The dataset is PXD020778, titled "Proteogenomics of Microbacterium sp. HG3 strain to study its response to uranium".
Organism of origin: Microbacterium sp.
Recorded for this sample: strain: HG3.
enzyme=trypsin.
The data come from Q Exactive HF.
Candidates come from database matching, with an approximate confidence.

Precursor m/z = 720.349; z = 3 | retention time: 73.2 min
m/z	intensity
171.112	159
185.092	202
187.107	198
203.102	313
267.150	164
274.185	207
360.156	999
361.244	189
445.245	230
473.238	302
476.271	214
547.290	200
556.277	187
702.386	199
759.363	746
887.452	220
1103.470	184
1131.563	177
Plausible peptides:
- TTFFNC[Carbamidomethyl]VTGMIKPDSGEVR, very likely
Calculated mass: 2158.0187 Da; Cleavages seen: 6 of 18; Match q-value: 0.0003; Measured neutral mass: 2158.025 Da
Fragment ions: 274.185 y2 +VR, 547.290 y5 +SGE, 759.363 y7 +PD, 887.452 y8 +K, 1131.563 y10 +MI, 203.102 b2 +TT, 185.092 b2-H2O